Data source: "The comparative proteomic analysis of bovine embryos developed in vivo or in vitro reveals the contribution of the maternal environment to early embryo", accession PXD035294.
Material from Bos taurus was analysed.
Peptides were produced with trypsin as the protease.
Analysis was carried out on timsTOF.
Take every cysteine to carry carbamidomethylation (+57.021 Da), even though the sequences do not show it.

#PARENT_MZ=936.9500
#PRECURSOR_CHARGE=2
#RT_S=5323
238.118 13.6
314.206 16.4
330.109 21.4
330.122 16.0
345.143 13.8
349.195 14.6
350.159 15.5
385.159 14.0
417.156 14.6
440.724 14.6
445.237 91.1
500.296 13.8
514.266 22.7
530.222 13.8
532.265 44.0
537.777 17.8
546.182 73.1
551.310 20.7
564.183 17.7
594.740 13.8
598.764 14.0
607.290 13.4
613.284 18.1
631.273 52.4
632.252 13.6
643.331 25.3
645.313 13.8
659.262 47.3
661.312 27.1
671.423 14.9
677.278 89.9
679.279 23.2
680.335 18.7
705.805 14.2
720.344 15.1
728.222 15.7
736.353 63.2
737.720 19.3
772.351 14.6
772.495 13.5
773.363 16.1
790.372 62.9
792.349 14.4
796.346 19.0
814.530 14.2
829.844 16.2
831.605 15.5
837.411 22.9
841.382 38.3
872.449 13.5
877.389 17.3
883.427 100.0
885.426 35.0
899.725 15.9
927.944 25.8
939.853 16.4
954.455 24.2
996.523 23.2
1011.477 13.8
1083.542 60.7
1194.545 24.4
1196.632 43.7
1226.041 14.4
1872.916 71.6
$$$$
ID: EAM(ox)TDIISLFGFSPNSK [high]
Modified residues: oxidation on M3
Formula: C83H129N19O28S
Calculated mass: 1871.8975 Da
Bond coverage: 8 of 16
Species: Bos taurus
Precursor neutral mass: 1871.885 Da
Order not fixed by the main ion series: A2-I6, G11-F12, P14-K17
Peak annotations:
y4	445.24
y5 +S	532.27
y7 +GF	736.35
y8 +F	883.43
y9 +L	996.52
y10 +S	1083.54
y11 +I	1196.63
y16²⁺	872.45
b6	677.28
b7 +I	790.37
b8 +S	877.39
y5-H2O	514.27
b3-H2O	330.11
b5-H2O	546.18
b6-CH4SO	613.28
b6-H2O	659.26
b7-H2O	772.35
parent-H2O²⁺	927.94
internal-IIS	314.21